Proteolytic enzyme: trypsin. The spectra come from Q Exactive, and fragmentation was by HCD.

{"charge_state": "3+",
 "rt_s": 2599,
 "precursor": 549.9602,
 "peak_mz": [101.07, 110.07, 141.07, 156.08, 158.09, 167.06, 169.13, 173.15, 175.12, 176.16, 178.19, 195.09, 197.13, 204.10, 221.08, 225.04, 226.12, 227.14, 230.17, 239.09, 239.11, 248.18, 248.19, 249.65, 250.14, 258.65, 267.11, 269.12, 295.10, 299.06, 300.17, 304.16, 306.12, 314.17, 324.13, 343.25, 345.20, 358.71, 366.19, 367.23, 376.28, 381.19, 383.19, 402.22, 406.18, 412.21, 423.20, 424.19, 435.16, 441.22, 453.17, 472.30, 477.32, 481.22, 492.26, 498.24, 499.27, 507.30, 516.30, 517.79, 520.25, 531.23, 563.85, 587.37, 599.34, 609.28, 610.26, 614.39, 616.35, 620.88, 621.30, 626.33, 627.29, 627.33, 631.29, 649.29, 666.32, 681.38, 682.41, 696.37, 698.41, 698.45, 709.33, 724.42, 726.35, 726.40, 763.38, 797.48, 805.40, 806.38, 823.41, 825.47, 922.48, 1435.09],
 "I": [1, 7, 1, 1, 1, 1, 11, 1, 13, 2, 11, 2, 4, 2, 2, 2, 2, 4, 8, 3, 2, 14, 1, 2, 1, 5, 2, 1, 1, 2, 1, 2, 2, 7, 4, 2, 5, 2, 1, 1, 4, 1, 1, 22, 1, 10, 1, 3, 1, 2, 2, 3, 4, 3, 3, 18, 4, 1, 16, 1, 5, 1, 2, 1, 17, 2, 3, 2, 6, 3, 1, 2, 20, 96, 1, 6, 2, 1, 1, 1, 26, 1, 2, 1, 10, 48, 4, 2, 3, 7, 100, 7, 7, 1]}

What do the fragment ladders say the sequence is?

The precursor is at m/z 549.9602, its charge is 3+, and its neutral mass is 1646.859 Da.

Starting from water plus a proton (19.018), the y series reads from the C-terminus:
y1 175.12: +156.10 = R
y2 304.16: +129.04 = E
y3 441.22: +137.06 = H
y4 498.24: +57.02 = G
y5 627.29: +129.05 = E
y6 726.35: +99.06 = V
y7 823.41: +97.06 = P
y8 922.48: +99.07 = V
Between the last y ion and the whole peptide (MH+): 725.39 = an open gap

The b ladder begins at 1.007 (a proton) and is read from the N-terminus:
b1 345.20: +344.19 = D with the terminal +229.16
b2 402.22: +57.02 = G
b3 499.27: +97.05 = P
b4 627.33: +128.06 = Q
b5 726.40: +99.07 = V
b6 825.47: +99.07 = V

The matched peptide reads [TMT6plex]-DGPQVVPVEGHER and has a calculated mass of 1646.858 Da.

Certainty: 99%
Matched peaks: {"y7": 823.41, "b4": 627.33, "b5": 726.40, "a5": 698.41, "b2": 402.22, "y5": 627.29, "y4": 498.24, "a4": 599.34, "y1": 175.12, "internal VP-CO": 169.13, "y6": 726.35, "y7++": 412.21, "cleaved tag": 230.17, "H immonium": 110.07, "y7-NH3": 806.38, "y8": 922.48, "b6": 825.47, "internal PVEGHE": 649.29, "internal PVEGH": 520.25, "b1": 345.20, "internal VP": 197.13, "internal EGH": 324.13, "b3": 499.27, "y4-NH3": 481.22, "y3-NH3": 424.19, "y5-NH3": 610.26, "y7-H2O": 805.40, "internal PQ": 226.12, "a6": 797.48, "y2": 304.16, "y5-H2O": 609.28, "internal GH": 195.09, "internal HE": 267.11, "internal EGHE": 453.17, "internal HE-CO": 239.11, "y3": 441.22, "internal EGH-H2O": 306.12, "y6-NH3": 709.33, "internal VEGH": 423.20, "Q immonium": 101.07, "y1-NH3": 158.09, "internal PVEG": 383.19}